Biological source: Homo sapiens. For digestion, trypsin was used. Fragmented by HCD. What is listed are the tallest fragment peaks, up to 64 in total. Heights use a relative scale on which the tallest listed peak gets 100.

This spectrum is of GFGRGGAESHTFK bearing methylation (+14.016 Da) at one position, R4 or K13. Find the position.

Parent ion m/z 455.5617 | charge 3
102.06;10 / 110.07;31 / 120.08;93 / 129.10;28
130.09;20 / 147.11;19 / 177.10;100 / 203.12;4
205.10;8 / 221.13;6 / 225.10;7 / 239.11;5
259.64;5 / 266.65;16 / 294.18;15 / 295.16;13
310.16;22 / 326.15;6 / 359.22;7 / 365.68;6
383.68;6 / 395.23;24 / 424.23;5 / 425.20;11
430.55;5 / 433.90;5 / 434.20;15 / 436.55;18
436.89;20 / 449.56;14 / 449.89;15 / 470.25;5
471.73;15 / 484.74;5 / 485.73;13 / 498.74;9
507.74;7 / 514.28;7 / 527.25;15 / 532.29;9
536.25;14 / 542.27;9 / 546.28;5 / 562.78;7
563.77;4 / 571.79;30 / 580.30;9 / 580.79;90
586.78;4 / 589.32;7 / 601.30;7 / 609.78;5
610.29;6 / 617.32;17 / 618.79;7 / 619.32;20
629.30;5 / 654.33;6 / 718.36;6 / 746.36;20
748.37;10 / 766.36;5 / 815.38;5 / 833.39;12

y5++ at 310.16, y3+ at 395.23 and y5+ at 619.32 will fit R4 but will not fit K13. The site is R4, and the peptide is written GFGR[+14.0157]GGAESHTFK.

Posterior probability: 99%
Identified fragments: 102.06 (Imm-E) | 110.07 (Imm-H) | 120.08 (Imm-F) | 129.10 (y1-H2O+) | 130.09 (y1-NH3+) | 147.11 (y1+) | 177.10 (a2+) | 205.10 (b2+) | 225.10 (int. SH) | 239.11 (int. HT) | 266.65 (y4++) | 294.18 (y2+) | 310.16 (y5++) | 326.15 (int. SHT) | 365.68 (y6-H2O++) | 395.23 (y3+) | 436.55 (y12+++) | 436.89 (y12+++ isotope) | 449.56 (parent-H2O+++) | 449.89 (parent-H2O+++ isotope) | 485.73 (b10++) | 514.28 (y4-H2O+) | 527.25 (b11-H2O++) | 532.29 (y4+) | 536.25 (b11++) | 546.28 (b6+) | 571.79 (y11-H2O++) | 580.79 (y11++) | 589.32 (a7+) | 601.30 (y5-H2O+) | 609.78 (b12++) | 610.29 (b12++ isotope) | 617.32 (b7+) | 619.32 (y5+) | 654.33 (y12++) | 718.36 (a8+) | 746.36 (b8+) | 748.37 (y6+) | 815.38 (b9-H2O+) | 833.39 (b9+)